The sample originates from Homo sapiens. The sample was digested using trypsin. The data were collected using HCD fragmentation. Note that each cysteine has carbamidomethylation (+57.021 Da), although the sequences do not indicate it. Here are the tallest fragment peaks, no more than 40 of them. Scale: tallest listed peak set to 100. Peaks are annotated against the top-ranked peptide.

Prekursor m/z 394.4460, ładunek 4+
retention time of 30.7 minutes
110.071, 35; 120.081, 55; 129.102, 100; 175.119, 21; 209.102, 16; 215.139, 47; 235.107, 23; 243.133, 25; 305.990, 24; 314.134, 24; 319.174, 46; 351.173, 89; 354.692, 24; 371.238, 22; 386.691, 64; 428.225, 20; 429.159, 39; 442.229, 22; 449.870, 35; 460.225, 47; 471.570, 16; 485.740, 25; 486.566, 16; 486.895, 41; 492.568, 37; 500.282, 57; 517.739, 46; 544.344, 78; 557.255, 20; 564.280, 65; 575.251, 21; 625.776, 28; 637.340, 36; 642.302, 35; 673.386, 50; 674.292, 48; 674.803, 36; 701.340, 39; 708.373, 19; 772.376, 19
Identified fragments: 110.071 (H immonium), 120.081 (F immonium), 175.119 (y1), 209.102 (int. AH), 314.134 (int. PTD), 319.174 (y5-CH4SO++), 351.173 (y5++), 354.692 (y6-CH4SO++), 371.238 (y3-CH4SO), 386.691 (y6++), 428.225 (y7-CH4SO++), 429.159 (int. PTDD), 442.229 (int. KPTD), 449.870 (y11+++), 460.225 (y7++), 485.740 (y8-CH4SO++), 492.568 (y12+++), 500.282 (y4-CH4SO), 517.739 (y8++), 564.280 (y4), 575.251 (y9++), 625.776 (y10++), 637.340 (y5-CH4SO), 701.340 (y5), 708.373 (y6-CH4SO), 772.376 (y6)
Best hit: VKPTDDFAHEM[Oxidation]IR (confident)
PTMs: oxidation on M11
Formula: C68H107N19O22S
Monoisotopic mass: 1573.7559 Da
Protein: Kinesin-like protein KIF9 (KIF9, Q9HAQ2)
Species: Homo sapiens
Observed mass: 1573.755 Da